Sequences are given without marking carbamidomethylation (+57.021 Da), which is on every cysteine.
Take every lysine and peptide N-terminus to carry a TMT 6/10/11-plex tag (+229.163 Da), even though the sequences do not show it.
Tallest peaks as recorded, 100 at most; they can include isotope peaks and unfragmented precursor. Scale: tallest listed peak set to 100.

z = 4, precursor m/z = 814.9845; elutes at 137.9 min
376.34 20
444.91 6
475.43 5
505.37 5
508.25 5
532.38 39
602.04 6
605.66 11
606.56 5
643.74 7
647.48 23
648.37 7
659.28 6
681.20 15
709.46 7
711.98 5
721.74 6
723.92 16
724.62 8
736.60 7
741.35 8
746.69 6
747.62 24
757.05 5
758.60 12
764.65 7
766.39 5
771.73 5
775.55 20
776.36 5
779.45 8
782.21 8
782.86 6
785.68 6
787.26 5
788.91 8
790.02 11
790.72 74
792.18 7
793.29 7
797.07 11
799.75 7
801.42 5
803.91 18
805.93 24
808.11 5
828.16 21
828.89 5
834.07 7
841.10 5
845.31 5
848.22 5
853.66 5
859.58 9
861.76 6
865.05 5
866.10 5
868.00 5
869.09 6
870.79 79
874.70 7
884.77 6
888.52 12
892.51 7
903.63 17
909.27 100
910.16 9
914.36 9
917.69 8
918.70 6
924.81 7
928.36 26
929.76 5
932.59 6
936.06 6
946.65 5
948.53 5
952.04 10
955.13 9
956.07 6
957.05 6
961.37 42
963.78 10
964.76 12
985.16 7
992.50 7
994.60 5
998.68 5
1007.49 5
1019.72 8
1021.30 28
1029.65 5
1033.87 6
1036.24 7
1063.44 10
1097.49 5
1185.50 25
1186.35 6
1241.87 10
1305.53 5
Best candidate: KEIEELKQELIQAEIQN[Deamidated]GVK 99%
Modifications: deamidation on N17; Calculated monoisotopic mass: 3255.9101 Da; Precursor error: -0.4 ppm; Explained intensity: 41%; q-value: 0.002; Precursor neutral mass: 3255.909 Da; Order taken from the database: K1-K7, Q8-L10, Q12-A13
Annotation: 376.34 = y(1); 475.43 = y(2); 532.38 = y(3); 647.48 = y(4); 648.37 = y(4) isotope; 747.62 = b(13)³⁺; 775.55 = y(5); 776.36 = y(5) isotope; 779.45 = b(7)²⁺; 790.72 = b(14)³⁺; 888.52 = y(6); 909.27 = b(17)³⁺; 928.36 = b(18)³⁺; 961.37 = b(19)³⁺; 964.76 = b(10)²⁺; 1021.30 = b(11)²⁺; 1185.50 = b(14)²⁺; 1241.87 = b(15)²⁺

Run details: Taxon: Homo sapiens. Cleavage enzyme: trypsin. Acquisition: CID on Orbitrap Fusion Lumos. Fragment m/z values are accurate only to about 0.5.